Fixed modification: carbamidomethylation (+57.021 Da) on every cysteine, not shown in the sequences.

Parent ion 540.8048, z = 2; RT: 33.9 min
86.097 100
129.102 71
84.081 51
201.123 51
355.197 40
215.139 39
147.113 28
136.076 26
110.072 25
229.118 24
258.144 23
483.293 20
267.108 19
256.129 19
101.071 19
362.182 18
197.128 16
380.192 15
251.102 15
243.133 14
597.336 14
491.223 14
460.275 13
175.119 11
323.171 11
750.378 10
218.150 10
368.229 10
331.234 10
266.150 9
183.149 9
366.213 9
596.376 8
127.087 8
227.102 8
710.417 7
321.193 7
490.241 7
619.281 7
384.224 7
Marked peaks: imm K-NH3 at 84.081, imm L/I at 86.097, imm Q at 101.071, imm H at 110.072, y1-H2O at 129.102, y1 at 147.113, y2-NH3 at 201.123, a2 at 215.139, y2 at 218.150, b2 at 243.133, y3 at 331.234, internal LHE-H2O at 362.182, internal LHE at 380.192, y4 at 460.275, y5 at 597.336, y6 at 710.417, b6 at 750.378
Top candidate: LEQLHELAK
Conf.: 99%
Not ruled out: none close
Elemental formula: C48H81N13O15; Monoisotopic mass: 1079.5975 Da; Mass error: -2.3 ppm; Intensity explained: 60%; Backbone bonds with an ion: 7 of 8; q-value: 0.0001; From protein: rDNA transcriptional regulator POL5 (POL5, P39985); Position in protein: 522-530; Species: Saccharomyces cerevisiae; Precursor neutral mass: 1079.595 Da; Residues the ladder does not order: L1-E2

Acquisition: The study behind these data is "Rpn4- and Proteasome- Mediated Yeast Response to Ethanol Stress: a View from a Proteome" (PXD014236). The sample analysed here came from Saccharomyces cerevisiae. Sample conditions: medium: YPD. Proteolytic enzyme: trypsin. Recorded on Q Exactive HF.